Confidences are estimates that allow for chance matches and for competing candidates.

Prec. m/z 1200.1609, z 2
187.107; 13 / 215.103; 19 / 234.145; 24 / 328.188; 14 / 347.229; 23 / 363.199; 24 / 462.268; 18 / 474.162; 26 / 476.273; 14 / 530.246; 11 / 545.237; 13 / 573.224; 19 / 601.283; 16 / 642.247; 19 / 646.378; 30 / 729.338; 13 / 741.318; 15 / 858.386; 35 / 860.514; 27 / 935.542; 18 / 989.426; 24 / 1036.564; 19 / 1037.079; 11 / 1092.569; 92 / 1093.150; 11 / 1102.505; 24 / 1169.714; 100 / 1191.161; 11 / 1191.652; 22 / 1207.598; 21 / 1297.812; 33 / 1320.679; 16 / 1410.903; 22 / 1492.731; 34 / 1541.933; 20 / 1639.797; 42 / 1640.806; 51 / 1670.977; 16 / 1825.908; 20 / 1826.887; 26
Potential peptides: {"DVLSDAQEMLKPLVTIGLEISK": 0.99}
Formula: C106H183N25O35S
Mass error: +1.8 ppm
Intensity explained: 54%
Bonds covered: 14 of 21
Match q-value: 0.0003
Residues the ladder does not order: D1-V2, S4-D5, P12-V14, T15-I16, G17-L18, S21-K22
Fragment annotation: a2 = 187.107; b2 = 215.103; y2 = 234.145; b3 = 328.188; y3 = 347.229; y4 = 476.273; b5 = 530.246; b6 = 601.283; y6 = 646.378; b7 = 729.338; b8 = 858.386; y8 = 860.514; y17(2+) = 935.542; b9 = 989.426; y19(2+) = 1036.564; b10 = 1102.505; y11 = 1169.714; p-18(2+) = 1191.161; p-17(2+) = 1191.652; y12 = 1297.812; y13 = 1410.903; y14 = 1541.933; y15 = 1670.977

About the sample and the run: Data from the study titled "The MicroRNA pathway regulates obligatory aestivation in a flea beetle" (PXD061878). Organism: Psylliodes chrysocephalus. Experimental condition: material: whole body, adult females (pool of 4). Protein cleavage by trypsin. Instrument and fragmentation method: Q Exactive, HCD.